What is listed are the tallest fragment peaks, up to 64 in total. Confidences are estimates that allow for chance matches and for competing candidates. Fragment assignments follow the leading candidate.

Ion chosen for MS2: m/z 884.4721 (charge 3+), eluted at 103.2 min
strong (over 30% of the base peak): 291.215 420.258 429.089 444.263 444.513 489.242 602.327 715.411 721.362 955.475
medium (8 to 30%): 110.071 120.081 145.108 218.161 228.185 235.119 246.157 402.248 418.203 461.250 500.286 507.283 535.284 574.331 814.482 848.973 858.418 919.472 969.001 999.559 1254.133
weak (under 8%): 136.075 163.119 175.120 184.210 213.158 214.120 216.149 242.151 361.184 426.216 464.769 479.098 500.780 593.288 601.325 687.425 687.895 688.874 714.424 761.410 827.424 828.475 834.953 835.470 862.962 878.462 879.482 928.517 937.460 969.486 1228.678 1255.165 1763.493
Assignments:
b_5 602.327
b_4 489.242
y_6 955.475
b_6 715.411
y_2 420.258
y_1 291.215
y_4 721.362
b_7 814.482
intact tag 145.108
y_3 535.284
a_4 461.250
y_2-H2O 402.248
a_5 574.331
immonium F 120.081
a_1 218.161
y_5 858.418
b_1 246.157
b_3 418.203
b_13 2+ 848.973
y_12 2+ 919.472
internal PH 235.119
b_9 999.559
y_13 2+ 969.001
immonium H 110.071
y_6-H2O 937.460
y_13 2+ 13C 969.486
y_9 2+ 761.410
b_2 361.184
internal GAL 242.151
b_8 928.517
parent-H2O 3+ 878.462
a_6 687.425
internal LV 213.158
internal VN 214.120
Likeliest peptide: (itraq4)-TDGALLVNAMFFK(itraq4)PHWDEK(itraq4) (confidence 99%)
Modifications: an iTRAQ 4-plex tag on the N-terminus, an iTRAQ 4-plex tag on K13 and an iTRAQ 4-plex tag on K19
Elemental formula: C115[13C]9H187N28[15N]3O31S
Monoisotopic mass: 2650.3943 Da
Stretches of unproven order: F11-K13

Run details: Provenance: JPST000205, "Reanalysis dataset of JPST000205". Biological source: Homo sapiens. The digesting enzyme was trypsin. Acquired on LTQ Orbitrap Velos.